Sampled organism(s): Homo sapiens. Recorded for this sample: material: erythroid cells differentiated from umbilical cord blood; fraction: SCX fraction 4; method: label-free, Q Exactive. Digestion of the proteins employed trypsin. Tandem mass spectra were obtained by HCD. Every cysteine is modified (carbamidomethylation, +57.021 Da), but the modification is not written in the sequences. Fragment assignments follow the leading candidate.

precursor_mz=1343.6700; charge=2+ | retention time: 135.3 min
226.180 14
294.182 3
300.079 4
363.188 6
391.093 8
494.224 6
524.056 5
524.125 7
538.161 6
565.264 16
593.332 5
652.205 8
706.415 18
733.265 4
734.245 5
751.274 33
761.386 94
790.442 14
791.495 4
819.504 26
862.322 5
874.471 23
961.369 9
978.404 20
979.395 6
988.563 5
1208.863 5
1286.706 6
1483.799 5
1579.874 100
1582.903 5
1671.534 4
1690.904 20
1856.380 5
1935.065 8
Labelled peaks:
363.19 → y3 +SEK
494.22 → y4 +M
565.26 → y5 +A
761.39 → y7 +PV
874.47 → y8 +L
1286.71 → y12
1579.87 → y15 +PPV
790.44 → y15(2+)
1935.07 → y18 +NIQ
391.09 → b3 +DDC
538.16 → b4 +F
652.21 → b5 +N
751.27 → b6 +V
978.40 → b8 +NI
1690.90 → y16-NH3
733.27 → b6-H2O
734.25 → b6-NH3
961.37 → b8-NH3
294.18 → internal PPV
593.33 → internal PPVGEL
Likeliest peptide: DDCFNVNIQPPVGELLLPVAMSEK via the M+1 peak
Certainty: 0.90
Other candidates: none found
Modified residues: only the fixed ones
Formula: C118H189N29O38S2
Calculated monoisotopic mass: 2684.3190 Da
Backbone bonds with an ion: 12 of 23
Protein's organism: Homo sapiens
Residues whose order the peaks leave open: D1-C3, N7-I8, P10-V12, G13-L16, P18-V19, S22-K24